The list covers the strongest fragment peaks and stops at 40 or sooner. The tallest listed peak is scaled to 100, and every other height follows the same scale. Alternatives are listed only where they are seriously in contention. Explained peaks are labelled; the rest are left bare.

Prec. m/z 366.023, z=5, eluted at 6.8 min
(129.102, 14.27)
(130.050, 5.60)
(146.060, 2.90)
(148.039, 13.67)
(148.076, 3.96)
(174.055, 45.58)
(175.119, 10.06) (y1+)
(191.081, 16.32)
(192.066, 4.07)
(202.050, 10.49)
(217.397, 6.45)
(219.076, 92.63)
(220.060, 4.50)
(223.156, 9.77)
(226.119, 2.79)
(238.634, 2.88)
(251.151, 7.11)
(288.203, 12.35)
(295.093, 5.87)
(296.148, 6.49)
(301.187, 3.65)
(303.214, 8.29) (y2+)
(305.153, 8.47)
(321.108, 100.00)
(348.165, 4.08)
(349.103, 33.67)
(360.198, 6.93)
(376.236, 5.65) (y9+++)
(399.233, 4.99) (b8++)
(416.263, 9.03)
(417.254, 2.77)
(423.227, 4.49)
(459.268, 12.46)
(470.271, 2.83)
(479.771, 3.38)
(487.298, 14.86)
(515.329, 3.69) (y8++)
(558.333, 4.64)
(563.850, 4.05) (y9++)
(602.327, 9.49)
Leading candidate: ASEKKGVPLEKKLDKR
Assignment confidence: 0.90
Alternatives: none found
PTMs: none | Calculated monoisotopic mass: 1825.0785 Da | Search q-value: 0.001 | Protein match: Uncharacterized protein (HERILL_LOCUS8358, A0A7R8URQ8) | Position in protein: 17-32 | Order not fixed by the main ion series: A1-V7, L9-D14

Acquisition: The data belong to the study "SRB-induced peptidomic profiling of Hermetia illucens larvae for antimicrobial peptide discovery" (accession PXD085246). Taxon: Hermetia illucens. Conditions of this sample: material: whole larvae; time: fifth-instar larvae, 24 h after challenge; treatment: untreated control; extract: 8 M urea lysate, ultrafiltration filtrate (peptides). There was no protease digestion in this experiment. Spectra from Q Exactive HF-X, fragmentation method HCD.